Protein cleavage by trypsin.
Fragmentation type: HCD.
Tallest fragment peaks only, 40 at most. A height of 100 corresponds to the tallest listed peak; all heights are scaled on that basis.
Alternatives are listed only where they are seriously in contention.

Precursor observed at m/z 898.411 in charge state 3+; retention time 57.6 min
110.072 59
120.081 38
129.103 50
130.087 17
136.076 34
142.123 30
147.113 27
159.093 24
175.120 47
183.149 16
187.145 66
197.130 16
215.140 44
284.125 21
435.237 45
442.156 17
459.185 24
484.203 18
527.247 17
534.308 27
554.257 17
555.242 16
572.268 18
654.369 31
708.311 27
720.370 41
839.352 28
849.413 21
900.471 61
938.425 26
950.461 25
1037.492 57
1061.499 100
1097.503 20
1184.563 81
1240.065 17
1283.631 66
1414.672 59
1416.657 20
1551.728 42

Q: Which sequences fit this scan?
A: LTGDNAPGETWHMVFSTEGEVPYR
P(correct): 99%
Alternative assignments: none in contention

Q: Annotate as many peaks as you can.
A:
| m/z | ion |
|---|---|
| 1061.499 | y18^2 |
| 1184.563 | y10 |
| 1283.631 | y11 |
| 187.145 | a2 |
| 110.072 | immonium H |
| 1414.672 | y12 |
| 1037.492 | y9 |
| 175.120 | y1 |
| 435.237 | y3 |
| 215.140 | b2 |
| 1551.728 | y13 |
| 720.370 | y6 |
| 120.081 | immonium F |
| 136.076 | immonium Y |
| 534.308 | y4 |
| 708.311 | internal PGETWH |
| 938.425 | b10-H2O |
| 950.461 | y8 |
| 159.093 | immonium W |
| 849.413 | y7 |
| 284.125 | internal PGE |
| 572.268 | b6 |
| 484.203 | b5-NH3 |
| 1240.065 | y22^2 |
| 554.257 | b6-H2O |
| 197.130 | b2-H2O |
| 555.242 | b6-NH3 |

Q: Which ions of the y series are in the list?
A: y1, y3, y4, y6, y7, y8, y9, y10, y11, y12, y13, y18 and y22.

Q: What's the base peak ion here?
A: The ion observed at m/z 1061.499 is y18^2. It represents the last 18 residues (PGETWHMVFSTEGEVPYR), charge 2+.

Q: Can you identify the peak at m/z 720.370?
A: Identity of m/z 720.370: y6 - the last 6 residues (GEVPYR), charge 1+.

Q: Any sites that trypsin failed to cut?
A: Count: 0.